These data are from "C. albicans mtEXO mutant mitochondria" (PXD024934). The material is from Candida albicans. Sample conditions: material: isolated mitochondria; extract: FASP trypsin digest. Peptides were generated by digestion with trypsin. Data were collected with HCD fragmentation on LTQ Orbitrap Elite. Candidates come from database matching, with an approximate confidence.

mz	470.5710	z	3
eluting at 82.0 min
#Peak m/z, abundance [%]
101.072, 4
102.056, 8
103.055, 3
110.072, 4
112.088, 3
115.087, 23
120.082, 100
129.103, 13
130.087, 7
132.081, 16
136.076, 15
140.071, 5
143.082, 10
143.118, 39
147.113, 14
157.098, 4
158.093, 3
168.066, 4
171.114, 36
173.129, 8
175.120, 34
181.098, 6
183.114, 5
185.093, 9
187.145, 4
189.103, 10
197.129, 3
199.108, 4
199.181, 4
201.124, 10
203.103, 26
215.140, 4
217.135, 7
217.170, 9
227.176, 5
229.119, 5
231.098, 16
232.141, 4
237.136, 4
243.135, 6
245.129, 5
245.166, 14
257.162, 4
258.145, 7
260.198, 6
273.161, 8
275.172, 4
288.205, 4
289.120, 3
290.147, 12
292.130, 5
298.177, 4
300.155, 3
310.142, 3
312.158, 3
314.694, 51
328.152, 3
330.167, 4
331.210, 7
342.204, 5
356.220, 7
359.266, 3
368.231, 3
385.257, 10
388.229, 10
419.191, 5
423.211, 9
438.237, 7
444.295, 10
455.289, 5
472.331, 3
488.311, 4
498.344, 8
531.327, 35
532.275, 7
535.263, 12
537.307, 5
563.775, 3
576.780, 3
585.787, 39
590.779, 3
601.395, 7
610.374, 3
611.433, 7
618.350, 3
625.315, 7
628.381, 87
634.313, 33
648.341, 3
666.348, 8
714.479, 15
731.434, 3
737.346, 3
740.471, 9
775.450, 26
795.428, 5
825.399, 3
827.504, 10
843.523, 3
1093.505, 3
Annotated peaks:
- 175.120: y1 +R
- 290.147: y2 +D
- 419.191: y3 +E
- 532.275: y4 +L
- 535.263: y9^2
- 585.787: y10^2 +T
- 634.313: y11^2 +P
- 423.211: y11^3
- 143.082: b2 +AA
- 158.093: y1-17
- 576.780: y10-18^2
- 115.087: a2
- 102.056: E immonium
- 112.088: R-17 immonium
Best candidate: AAPTEVSSILEDR plus a sodium ion in place of a proton (+21.982 Da), site not determined
P(correct): 0.90
Protein's organism: Candida albicans